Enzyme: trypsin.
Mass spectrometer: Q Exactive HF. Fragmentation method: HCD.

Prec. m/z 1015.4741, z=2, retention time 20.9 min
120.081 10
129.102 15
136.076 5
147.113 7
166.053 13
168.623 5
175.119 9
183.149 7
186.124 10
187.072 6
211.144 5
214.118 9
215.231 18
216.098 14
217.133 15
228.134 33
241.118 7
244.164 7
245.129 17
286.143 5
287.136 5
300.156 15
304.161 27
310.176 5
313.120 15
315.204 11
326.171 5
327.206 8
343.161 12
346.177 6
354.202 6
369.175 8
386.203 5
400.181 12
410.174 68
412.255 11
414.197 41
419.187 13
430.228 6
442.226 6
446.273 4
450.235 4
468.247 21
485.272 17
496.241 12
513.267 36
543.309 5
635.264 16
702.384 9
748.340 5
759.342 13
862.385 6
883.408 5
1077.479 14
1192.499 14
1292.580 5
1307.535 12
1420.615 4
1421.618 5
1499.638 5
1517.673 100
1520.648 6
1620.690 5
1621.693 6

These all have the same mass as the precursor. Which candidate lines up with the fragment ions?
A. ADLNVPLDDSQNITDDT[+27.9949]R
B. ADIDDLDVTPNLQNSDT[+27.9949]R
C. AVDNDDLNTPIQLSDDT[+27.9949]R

Best fit: A

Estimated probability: 90%
What each peak is: 175.12 = y1, 183.15 = int(PL-CO), 186.12 = int(NV-CO), 187.07 = b2, 211.14 = int(PL), 214.12 = int(NV), 216.10 = int(SQ), 228.13 = int(LN), 287.14 = y2-NH3, 300.16 = b3, 304.16 = y2, 326.17 = int(PLD), 343.16 = int(DLN), 386.20 = a4, 414.20 = b4, 419.19 = y3, 442.23 = int(DLNV), 485.27 = a5, 496.24 = b5-NH3, 513.27 = b5, 635.26 = y5, 748.34 = y6, 759.34 = y13++, 862.39 = y7, 1077.48 = y9, 1192.50 = y10, 1307.54 = y11, 1420.62 = y12, 1421.62 = y12 isotope, 1517.67 = y13